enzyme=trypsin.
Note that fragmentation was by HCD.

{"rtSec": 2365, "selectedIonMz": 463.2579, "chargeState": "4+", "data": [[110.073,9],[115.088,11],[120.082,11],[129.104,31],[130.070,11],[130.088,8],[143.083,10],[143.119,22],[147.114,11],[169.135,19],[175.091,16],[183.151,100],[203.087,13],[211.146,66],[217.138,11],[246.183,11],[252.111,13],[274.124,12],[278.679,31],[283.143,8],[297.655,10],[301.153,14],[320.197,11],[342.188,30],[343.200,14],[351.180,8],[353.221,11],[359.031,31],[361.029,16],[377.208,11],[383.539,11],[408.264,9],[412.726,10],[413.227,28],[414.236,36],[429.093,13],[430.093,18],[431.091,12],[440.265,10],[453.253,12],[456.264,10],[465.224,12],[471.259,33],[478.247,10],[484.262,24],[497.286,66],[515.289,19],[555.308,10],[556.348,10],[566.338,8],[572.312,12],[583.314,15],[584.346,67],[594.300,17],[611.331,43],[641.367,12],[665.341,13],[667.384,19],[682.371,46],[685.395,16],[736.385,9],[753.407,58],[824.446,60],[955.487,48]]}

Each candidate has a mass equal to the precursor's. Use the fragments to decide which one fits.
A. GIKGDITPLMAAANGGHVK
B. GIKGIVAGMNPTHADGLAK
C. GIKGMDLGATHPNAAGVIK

Option A, GIKGDITPLMAAANGGHVK. For the b and y ions, the match counts are 17 for A, 3 for B and 2 for C.

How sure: very high, 99%
Fragment annotation:
Imm-H 110.073
int AA-CO 115.088
y1-H2O 129.104
y1-NH3 130.088
int AA 143.083
a2 143.119
y1 147.114
int MA-CO 175.091
int PL-CO 183.151
int MA 203.087
int PL 211.146
y2 246.183
int GGH 252.111
int MAA 274.124
y6-NH3^2+ 297.655
int KGD 301.153
int PLM 342.188
b7^2+ 343.200
int GGHV 351.180
y8^2+ 377.208
y9^2+ 412.726
int PLMA 413.227
int IKGD 414.236
y4 440.265
b5-H2O 453.253
b5 471.259
y10^2+ 478.247
int PLMAA 484.262
y5 497.286
a6 556.348
b6-H2O 566.338
y12^2+ 583.314
b6 584.346
y6-NH3 594.300
y6 611.331
y7-NH3 665.341
b7-H2O 667.384
y7 682.371
b7 685.395
y8-NH3 736.385
y8 753.407
y9 824.446
y10 955.487